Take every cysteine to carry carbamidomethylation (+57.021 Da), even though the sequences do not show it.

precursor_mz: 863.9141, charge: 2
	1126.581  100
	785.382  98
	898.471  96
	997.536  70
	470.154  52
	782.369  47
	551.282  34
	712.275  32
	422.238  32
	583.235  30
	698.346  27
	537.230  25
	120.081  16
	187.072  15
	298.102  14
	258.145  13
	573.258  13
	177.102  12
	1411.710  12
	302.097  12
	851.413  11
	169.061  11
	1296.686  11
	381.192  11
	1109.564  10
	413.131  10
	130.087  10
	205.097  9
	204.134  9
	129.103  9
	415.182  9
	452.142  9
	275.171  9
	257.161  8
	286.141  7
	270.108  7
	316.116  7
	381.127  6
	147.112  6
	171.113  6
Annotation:
120.081 → Imm-F
129.103 → y1-H2O
130.087 → y1-NH3
147.112 → y1
169.061 → b2-H2O
171.113 → int(GL)
187.072 → b2
257.161 → y2-H2O
258.145 → y2-NH3
275.171 → y2
286.141 → int(DGL)
298.102 → b3-H2O
302.097 → int(GED)
316.116 → b3
413.131 → b4-H2O
415.182 → int(EDGL)
422.238 → y3
470.154 → b5-H2O
551.282 → y4
583.235 → b6-H2O
698.346 → y5
712.275 → b7-H2O
785.382 → y6
898.471 → y7
997.536 → y8
1109.564 → y9-NH3
1126.581 → y9
1296.686 → y11
1411.710 → y12
What it could be: {"EGEDGLEVLSFEFQK": "99%"}
Modifications: none | Formula: C77H115N17O28 | Error: +2.3 ppm | Matched intensity: 83% | Protein match: Endoplasmic reticulum transmembrane helix translocase (ATP13A1, Q9HD20) | Measured neutral mass: 1725.814 Da | Residues whose order the peaks leave open: E1-G2, G5-L6

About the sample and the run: The sample material stems from Homo sapiens. Dissociation method: HCD.